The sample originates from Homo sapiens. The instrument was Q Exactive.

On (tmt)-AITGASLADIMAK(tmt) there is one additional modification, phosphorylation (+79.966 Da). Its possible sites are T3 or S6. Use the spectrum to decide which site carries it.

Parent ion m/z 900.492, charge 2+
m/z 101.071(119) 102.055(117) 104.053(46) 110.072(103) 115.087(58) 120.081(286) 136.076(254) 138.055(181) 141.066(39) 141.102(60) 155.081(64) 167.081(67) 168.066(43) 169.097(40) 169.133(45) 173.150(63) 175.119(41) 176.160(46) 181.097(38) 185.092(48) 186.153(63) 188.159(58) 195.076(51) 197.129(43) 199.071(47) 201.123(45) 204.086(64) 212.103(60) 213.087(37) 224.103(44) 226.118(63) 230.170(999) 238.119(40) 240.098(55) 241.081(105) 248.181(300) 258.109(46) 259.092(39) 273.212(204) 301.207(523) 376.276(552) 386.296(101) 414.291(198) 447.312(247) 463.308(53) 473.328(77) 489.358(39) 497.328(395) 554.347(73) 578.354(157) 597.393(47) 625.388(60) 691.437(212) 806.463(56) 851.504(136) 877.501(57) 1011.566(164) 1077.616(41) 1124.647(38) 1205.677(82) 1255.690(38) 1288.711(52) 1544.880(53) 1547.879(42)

The modification sits at T3, so the peptide is (tmt)-AIT(ph)GASLADIMAK(tmt). T3 fits y8 at 1077.616 and y10 at 1205.677; the alternative, S6, fails to.

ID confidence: 99%
Ion assignments: immonium M 104.05, SL internal 201.12, cleaved tag 230.17, a1 273.21, b1 301.21, y1 376.28, a2 386.30, b2 414.29, y2 447.31, b3-H3PO4 497.33, b4-H3PO4 554.35, y3 578.35, b5-H3PO4 625.39, y4 691.44, y5 806.46, prec-H3PO4^2 851.50, y6 877.50, b9-H3PO4 1011.57, y8 1077.62, b10-H3PO4 1124.65, y10 1205.68, b11-H3PO4 1255.69, y11-H3PO4 1288.71